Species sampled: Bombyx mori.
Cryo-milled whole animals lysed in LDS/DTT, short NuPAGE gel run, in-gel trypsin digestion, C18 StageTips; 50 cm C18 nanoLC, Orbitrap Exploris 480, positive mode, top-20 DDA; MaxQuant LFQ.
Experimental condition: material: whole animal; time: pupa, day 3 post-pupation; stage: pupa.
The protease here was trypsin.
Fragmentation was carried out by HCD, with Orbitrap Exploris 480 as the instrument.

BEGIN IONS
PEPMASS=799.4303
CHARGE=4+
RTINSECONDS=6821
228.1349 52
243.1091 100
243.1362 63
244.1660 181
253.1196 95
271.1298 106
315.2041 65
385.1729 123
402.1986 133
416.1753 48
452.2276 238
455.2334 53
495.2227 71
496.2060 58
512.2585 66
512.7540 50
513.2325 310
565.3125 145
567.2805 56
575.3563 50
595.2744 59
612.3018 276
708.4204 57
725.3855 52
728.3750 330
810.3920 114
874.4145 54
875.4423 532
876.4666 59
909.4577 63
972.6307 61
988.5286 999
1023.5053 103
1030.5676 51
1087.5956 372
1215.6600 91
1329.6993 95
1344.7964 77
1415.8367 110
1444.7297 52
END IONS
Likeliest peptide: LNHSPFNVNIEVDSNVASDAVVK(+57.02)IFLAPK
Certainty: 0.35
Other possibilities: other (prob. 0.65)
Fragment annotation: {"b2": 228.1349, "y2": 244.1660, "y3": 315.2041, "b4": 452.2276, "b8^2": 455.2334, "b9^2": 512.2585, "y5": 575.3563, "y13^2": 708.4204, "b7": 810.3920, "b8": 909.4577, "y8": 972.6307, "b9": 1023.5053, "y12": 1344.7964, "y13": 1415.8367}